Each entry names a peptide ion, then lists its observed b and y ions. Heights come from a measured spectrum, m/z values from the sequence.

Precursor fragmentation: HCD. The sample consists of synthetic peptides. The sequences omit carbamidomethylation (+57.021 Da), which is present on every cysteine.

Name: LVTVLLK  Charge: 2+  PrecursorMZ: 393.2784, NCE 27
1. 573.397/100 y5
2. 672.465/24 y6
3. 213.160/22 b2
4. 314.207/19 b3
5. 260.197/15 y2
6. 373.281/13 y3
7. 147.113/11 y1
8. 472.349/5 y4

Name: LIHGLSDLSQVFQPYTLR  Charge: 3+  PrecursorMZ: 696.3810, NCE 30
1. 649.367/100 y5
2. 924.494/63 y7
3. 777.425/35 y6
4. 1064.573/23 b10
5. 736.399/19 b7
6. 849.483/16 b8
7. 325.187/16 y5^2
8. 1163.642/13 b11
9. 1023.562/13 y8
10. 936.515/10 b9
11. 175.119/9 y1
12. 532.790/9 b10^2
13. 425.245/7 b8^2
14. 552.314/6 y4
15. 582.325/6 b11^2
16. 468.761/6 b9^2
17. 389.251/5 y3
18. 534.340/5 b5
19. 676.372/4 y11^2
20. 364.234/4 b3
21. 421.256/4 b4
22. 227.175/3 b2
23. 288.203/3 y2
24. 1310.710/3 b12
25. 621.372/2 b6

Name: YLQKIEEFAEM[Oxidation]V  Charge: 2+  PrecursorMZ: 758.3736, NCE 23
1. 265.122/100 y2
2. 405.213/92 b3
3. 1251.626/62 b10
4. 1122.583/41 b9
5. 626.316/40 b10^2
6. 1051.546/38 b8
7. 904.477/38 b7
8. 699.834/30 b11^2
9. 775.435/30 b6
10. 394.164/29 y3
11. 646.392/22 b5
12. 612.270/21 y5
13. 277.155/19 b2
14. 465.201/18 y4
15. 1239.593/18 y10
16. 741.312/14 y6
17. 1111.534/13 y9
18. 533.308/12 b4
19. 561.795/11 b9^2
20. 620.300/7 y10^2
21. 526.277/7 b8^2
22. 870.355/6 y7

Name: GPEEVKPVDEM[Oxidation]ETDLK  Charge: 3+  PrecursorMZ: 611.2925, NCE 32
1. 155.081/100 b2
2. 260.197/95 y2
3. 147.113/72 y1
4. 1192.540/55 y10
5. 284.124/40 b3
6. 660.821/33 y11^2
7. 596.774/30 y10^2
8. 839.398/27 y14^2
9. 605.314/24 y5
10. 413.167/21 b4
11. 375.224/21 y3
12. 512.235/19 b5
13. 752.349/19 y6
14. 881.392/17 y7
15. 996.419/17 y8
16. 476.271/14 y4

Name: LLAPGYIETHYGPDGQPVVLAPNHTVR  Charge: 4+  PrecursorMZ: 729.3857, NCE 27
1. 227.175/100 b2
2. 723.390/71 y6
3. 873.110/45 y24^3
4. 729.703/42 y20^3
5. 601.854/35 y11^2
6. 907.511/30 y8
7. 298.213/30 b3
8. 794.427/28 y7
9. 896.789/25 y25^3
10. 1006.579/18 y9
11. 362.198/15 y6^2
12. 1202.700/13 y11
13. 828.944/10 y16^2
14. 856.918/9 b16^2
15. 397.717/8 y7^2
16. 503.793/7 y9^2
17. 840.759/7 y23^3
18. 910.476/6 y17^2
19. 454.259/6 y8^2
20. 792.888/5 b15^2
21. 767.398/4 y21^3
22. 979.006/4 y18^2
23. 800.434/4 y15^2
24. 175.119/4 y1
25. 934.484/3 y26^3
26. 686.689/3 y19^3
27. 1029.529/3 y19^2
28. 653.006/3 y18^3
29. 1150.593/3 y21^2
30. 533.958/3 y15^3
31. 607.320/2 y17^3
32. 1105.648/2 y10
33. 375.235/2 y3
34. 512.294/2 y4
35. 658.338/2 b12^2
36. 821.752/1 y22^3
37. 626.337/1 y5
38. 274.187/1 y2
39. 615.350/1 b6
40. 401.572/1 y11^3
41. 256.651/1 y4^2

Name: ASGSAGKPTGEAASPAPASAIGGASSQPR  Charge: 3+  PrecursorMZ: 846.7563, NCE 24
1. 759.374/100 y8
2. 599.812/82 y13^2
3. 1198.617/61 y13
4. 1172.554/54 b14
5. 683.857/50 y15^2
6. 1340.644/48 b16
7. 872.458/42 y9
8. 702.353/34 y7
9. 1366.707/26 y15
10. 586.781/25 b14^2
11. 670.826/24 b16^2
12. 1085.522/22 b13
13. 1030.528/21 y11
14. 272.172/19 y2
15. 798.387/18 b19^2
16. 990.493/17 y22^2
17. 890.447/17 b21^2
18. 727.373/16 y16^2
19. 833.905/14 b20^2
20. 574.294/13 y5
21. 635.307/12 b15^2
22. 543.265/11 b13^2
23. 943.496/11 y10
24. 1014.485/10 b12
25. 507.746/10 b12^2
26. 487.262/9 y4
27. 645.331/7 y6
28. 400.230/6 y3
29. 559.283/6 b7
30. 947.469/5 b23^2
31. 754.871/5 b18^2
32. 719.352/5 b17^2
33. 982.987/5 b24^2
34. 1269.655/4 y14
35. 175.119/4 y1

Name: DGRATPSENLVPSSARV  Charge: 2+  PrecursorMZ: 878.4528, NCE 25
1. 820.939/100 y16^2
2. 616.341/9 y6
3. 819.913/8 b16^2
4. 1140.564/7 b11
5. 942.537/6 y9
6. 501.242/4 b5
7. 814.369/4 b8
8. 329.157/2 b3
9. 792.429/2 y15^2
10. 400.194/2 b4
11. 715.410/2 y7
12. 1255.664/2 y12
13. 628.336/1 y12^2

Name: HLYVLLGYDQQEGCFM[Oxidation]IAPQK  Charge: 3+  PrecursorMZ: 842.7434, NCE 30
1. 372.224/100 y3
2. 443.261/40 y4
3. 626.366/34 b5
4. 739.450/33 b6
5. 796.472/24 b7
6. 513.282/24 b4
7. 1067.501/22 y9
8. 251.150/20 b2
9. 959.535/17 b8
10. 1074.562/12 b9
11. 1196.544/12 y10
12. 414.214/11 b3
13. 850.449/10 y7
14. 1202.620/9 b10
15. 556.345/7 y5
16. 703.381/7 y6
17. 147.113/7 y1
18. 275.171/7 y2
19. 1010.480/5 y8
20. 730.364/4 b12^2
21. 1324.602/3 y11
22. 1459.722/3 b12
23. 665.843/3 b11^2
24. 1330.679/2 b11
25. 398.739/2 b7^2

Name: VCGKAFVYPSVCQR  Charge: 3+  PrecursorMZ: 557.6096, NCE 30
1. 746.361/100 y6
2. 373.684/57 y6^2
3. 649.309/36 y5
4. 762.397/25 b7
5. 562.277/15 y4
6. 463.208/14 y3
7. 663.328/13 b6
8. 175.119/12 y1
9. 909.425/10 y7
10. 925.460/10 b8
11. 260.106/8 b2
12. 455.216/7 y7^2
13. 516.260/6 b5
14. 786.377/4 y13^2
15. 381.702/3 b7^2
16. 232.108/3 y3^2
17. 445.223/3 b4
18. 303.178/2 y2
19. 1155.562/2 y9
20. 1008.493/2 y8
21. 1226.599/2 y10

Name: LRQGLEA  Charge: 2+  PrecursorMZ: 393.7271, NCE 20
1. 568.357/100 b5
2. 697.399/66 b6
3. 349.203/46 b6^2
4. 455.272/13 b4
5. 219.098/13 y2
6. 284.682/11 b5^2
7. 270.192/11 b2
8. 517.262/5 y5
9. 398.251/3 b3
10. 673.363/3 y6
11. 228.140/1 b4^2
12. 332.182/1 y3